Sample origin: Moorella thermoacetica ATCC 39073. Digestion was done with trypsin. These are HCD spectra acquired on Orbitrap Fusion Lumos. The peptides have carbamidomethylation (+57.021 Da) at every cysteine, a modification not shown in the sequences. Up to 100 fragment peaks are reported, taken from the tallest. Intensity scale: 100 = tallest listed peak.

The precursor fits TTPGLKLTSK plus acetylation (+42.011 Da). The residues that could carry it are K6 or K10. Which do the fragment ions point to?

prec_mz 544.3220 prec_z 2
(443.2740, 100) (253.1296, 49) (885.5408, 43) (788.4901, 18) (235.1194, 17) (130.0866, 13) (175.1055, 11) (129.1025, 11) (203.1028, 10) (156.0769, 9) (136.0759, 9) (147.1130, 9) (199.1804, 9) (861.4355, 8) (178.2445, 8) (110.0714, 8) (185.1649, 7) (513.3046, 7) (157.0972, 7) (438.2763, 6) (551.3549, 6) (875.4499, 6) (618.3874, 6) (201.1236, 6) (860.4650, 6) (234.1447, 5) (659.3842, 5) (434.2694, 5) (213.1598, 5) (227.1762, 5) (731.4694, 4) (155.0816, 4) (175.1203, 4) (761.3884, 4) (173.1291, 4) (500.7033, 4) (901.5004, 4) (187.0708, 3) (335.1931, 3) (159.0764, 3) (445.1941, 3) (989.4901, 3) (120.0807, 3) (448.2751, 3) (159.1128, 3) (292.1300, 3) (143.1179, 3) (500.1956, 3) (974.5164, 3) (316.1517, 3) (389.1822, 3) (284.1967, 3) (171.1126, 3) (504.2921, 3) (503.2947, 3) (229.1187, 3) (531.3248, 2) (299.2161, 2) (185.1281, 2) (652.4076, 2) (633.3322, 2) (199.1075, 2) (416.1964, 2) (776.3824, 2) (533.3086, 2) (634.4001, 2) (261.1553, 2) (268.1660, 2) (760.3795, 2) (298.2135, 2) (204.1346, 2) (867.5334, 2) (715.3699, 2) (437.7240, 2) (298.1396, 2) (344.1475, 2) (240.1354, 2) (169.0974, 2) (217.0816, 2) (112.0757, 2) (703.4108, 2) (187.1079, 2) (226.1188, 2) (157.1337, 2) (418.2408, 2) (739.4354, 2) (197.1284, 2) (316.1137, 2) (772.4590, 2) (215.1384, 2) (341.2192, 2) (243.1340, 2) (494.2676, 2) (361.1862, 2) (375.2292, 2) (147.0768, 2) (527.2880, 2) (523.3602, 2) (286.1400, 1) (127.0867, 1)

The peptide is TTPGLK(ac)LTSK, with the modification on K6. Placement on K6 fits y1 at 147.1130, y2 at 234.1447 and y3 at 335.1931; placement on K10 does not.

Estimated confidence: probable, 90%
Identified fragments:
y8^2+ 443.27
y8 885.54
y7 788.49
y1-17 130.09
a2 175.11
y1-18 129.10
b2 203.10
y1 147.11
PGLK(ac)L internal 551.35
y5 618.39
y2 234.14
y8-18^2+ 434.27
y6 731.47
PG internal 155.08
y3 335.19
y4 448.28
imm K(ac) 143.12
LK(ac) internal 284.20
GL internal 171.11
PGLK(ac)LT internal 652.41
TP internal 199.11
PGL internal 268.17
y8-18 867.53
LT-18 internal 197.13
LT internal 215.14
GLK(ac) internal 341.22
PG-28 internal 127.09